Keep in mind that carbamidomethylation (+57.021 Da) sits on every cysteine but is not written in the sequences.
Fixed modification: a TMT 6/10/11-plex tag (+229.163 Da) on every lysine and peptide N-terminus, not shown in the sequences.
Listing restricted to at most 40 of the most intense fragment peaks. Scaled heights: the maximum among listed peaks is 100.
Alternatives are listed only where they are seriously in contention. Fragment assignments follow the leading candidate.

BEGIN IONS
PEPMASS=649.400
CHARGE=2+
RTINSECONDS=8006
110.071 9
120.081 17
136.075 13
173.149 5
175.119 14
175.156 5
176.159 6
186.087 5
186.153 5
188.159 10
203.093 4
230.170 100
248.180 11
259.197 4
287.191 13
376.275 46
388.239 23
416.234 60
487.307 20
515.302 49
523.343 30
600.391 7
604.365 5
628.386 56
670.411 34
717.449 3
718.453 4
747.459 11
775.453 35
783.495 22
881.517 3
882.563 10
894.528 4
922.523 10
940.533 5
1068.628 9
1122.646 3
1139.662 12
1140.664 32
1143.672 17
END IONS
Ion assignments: 376.275 [y1 +K], 523.343 [y2 +F], 670.411 [y3 +F], 783.495 [y4 +L], 882.563 [y5 +V], 287.191 [b1 +G], 416.234 [b2 +E], 515.302 [b3 +V], 628.386 [b4 +L], 775.453 [b5 +F], 922.523 [b6 +F], 259.197 [a1], 388.239 [a2], 487.307 [a3], 600.391 [a4], 747.459 [a5], 894.528 [a6], 120.081 [imm. F], 230.170 [tag ion]
Suggested sequence: GEVLFFK - 80%; or GEVIFFK - 15%
Mass alone cannot separate the I and L versions.
Measured neutral mass: 1296.785 Da

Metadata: The origin of the sample is Mus musculus. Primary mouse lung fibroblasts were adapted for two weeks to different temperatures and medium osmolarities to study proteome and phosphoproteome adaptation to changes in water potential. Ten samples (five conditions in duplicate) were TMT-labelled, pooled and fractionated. Sample conditions: material: primary lung fibroblasts; tmt channels: control, hypoosmotic, hyperosmotic, low temperature, high temperature (duplicates) mixed in one run. Protease: trypsin. Instrument: Q Exactive; fragmentation: HCD.